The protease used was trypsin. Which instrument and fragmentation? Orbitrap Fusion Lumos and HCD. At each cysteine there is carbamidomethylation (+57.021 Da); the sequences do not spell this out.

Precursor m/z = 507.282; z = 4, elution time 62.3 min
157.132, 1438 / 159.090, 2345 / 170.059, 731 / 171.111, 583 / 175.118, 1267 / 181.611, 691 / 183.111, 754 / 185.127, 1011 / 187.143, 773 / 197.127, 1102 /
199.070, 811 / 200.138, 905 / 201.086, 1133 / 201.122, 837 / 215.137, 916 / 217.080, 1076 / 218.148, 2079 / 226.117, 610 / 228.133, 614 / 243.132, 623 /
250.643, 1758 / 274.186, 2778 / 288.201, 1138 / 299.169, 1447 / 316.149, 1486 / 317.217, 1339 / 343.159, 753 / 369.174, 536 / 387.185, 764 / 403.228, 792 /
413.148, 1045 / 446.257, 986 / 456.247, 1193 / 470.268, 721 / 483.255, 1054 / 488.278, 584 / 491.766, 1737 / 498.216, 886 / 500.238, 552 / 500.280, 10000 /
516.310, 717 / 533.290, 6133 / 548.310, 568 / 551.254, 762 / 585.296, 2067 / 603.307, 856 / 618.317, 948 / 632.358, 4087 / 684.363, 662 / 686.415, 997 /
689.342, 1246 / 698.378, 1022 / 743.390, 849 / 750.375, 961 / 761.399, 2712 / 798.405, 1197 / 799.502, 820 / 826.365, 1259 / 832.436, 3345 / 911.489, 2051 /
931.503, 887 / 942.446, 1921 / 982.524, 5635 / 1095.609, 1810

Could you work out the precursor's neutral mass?
The m/z less the proton mass (1.00728), all multiplied by 4, is 2025.099 Da.

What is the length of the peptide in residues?
It contains 19 residues.

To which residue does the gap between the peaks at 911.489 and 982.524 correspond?
For a gap of 71.035, the match is alanine (A), with residue mass 71.037.

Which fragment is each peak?
157.132: a2, 171.111: internal-VA, 185.127: b2, 199.070: internal-SE-H2O, 200.138: y2-H2O, 201.086: internal-AE, 201.122: y2-NH3, 217.080: internal-SE, 218.148: y2, 228.133: internal-LN, 299.169: b3, 316.149: internal-EVS, 317.217: y3, 387.185: internal-AEVS, 446.257: y4, 456.247: b8(2+), 483.255: b9-NH3(2+), 491.766: b9(2+), 533.290: y5, 548.310: b10(2+), 632.358: y6, 743.390: y7-H2O, 761.399: y7, 832.436: y8, 911.489: b8, 931.503: y9, 982.524: b9, 1095.609: b10

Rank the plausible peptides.
1) ALNLQDKQAIVAEVSEVAK, probability 99%

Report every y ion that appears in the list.
y2, y3, y4, y5, y6, y7, y8 and y9.

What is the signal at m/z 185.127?
The ion b2 gives the peak at m/z 185.127; it corresponds to the first 2 residues (AL), charge 1+.

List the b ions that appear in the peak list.
b2, b3, b8, b9 and b10.

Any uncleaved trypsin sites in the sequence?
1 (after K7).